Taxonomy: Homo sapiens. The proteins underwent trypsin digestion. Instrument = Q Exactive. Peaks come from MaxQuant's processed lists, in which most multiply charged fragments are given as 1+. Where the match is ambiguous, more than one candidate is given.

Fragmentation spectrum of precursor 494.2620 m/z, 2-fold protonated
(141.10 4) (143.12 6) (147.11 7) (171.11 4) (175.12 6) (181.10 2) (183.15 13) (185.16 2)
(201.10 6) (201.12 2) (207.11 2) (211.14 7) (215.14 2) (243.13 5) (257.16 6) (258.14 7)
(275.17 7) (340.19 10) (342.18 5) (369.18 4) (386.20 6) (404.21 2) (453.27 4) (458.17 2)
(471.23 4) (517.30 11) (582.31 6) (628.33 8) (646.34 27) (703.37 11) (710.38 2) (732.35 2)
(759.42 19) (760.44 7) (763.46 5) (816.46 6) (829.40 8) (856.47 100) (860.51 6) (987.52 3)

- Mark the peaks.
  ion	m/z
y1	147.11
y2	275.17
y3	404.21
y4	517.30
y5	646.34
y6	759.42
y7	856.47
b3	342.18
b4	471.23
y2-H2O	257.16
y2-NH3	258.14
y3-H2O	386.20
y5-H2O	628.33
a2	201.10
parent	987.52
internal PI-CO	183.15
internal PI	211.14
internal IE-CO	215.14
internal IE	243.13
internal PIE	340.19
internal PIEI	453.27
internal PIEIE	582.31

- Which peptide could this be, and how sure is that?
  MPIEIEQK [near certain, 99%]

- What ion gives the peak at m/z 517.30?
  At m/z 517.30: y4, corresponding to the last 4 residues (IEQK), charge 1+.